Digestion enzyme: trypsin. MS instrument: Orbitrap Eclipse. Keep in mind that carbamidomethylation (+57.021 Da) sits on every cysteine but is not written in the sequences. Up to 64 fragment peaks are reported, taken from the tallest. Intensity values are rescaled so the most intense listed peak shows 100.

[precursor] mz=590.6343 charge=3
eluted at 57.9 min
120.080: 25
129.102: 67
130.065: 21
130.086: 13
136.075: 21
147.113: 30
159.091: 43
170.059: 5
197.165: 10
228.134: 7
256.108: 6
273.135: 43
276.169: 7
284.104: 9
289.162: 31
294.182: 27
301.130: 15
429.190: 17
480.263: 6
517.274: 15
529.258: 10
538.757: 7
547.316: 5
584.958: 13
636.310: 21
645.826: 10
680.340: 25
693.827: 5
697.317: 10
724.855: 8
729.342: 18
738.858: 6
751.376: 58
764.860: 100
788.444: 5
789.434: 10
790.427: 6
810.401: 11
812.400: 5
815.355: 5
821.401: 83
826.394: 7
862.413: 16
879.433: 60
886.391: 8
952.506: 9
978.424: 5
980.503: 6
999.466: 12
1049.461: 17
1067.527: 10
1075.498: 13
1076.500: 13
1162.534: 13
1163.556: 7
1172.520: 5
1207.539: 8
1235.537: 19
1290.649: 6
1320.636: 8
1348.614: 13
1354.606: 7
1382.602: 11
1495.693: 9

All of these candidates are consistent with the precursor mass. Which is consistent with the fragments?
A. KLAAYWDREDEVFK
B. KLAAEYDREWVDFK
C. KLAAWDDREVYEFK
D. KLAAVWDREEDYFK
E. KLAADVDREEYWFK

Option: E; peptide: KLAADVDREEYWFK.

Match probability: 0.99
Peak identities: 120.080 = immonium F, 129.102 = y1-H2O, 130.086 = y1-NH3, 136.075 = immonium Y, 147.113 = y1, 159.091 = immonium W, 294.182 = y2, 480.263 = y3, 529.258 = y7(2+), 584.958 = precursor-NH3(3+), 636.310 = y9(2+), 645.826 = b11(2+), 693.827 = y10(2+), 729.342 = y11(2+), 738.858 = b12(2+), 764.860 = y12(2+), 812.400 = b13(2+), 821.401 = y13(2+), 980.503 = b9-H2O, 1172.520 = y8, 1290.649 = b11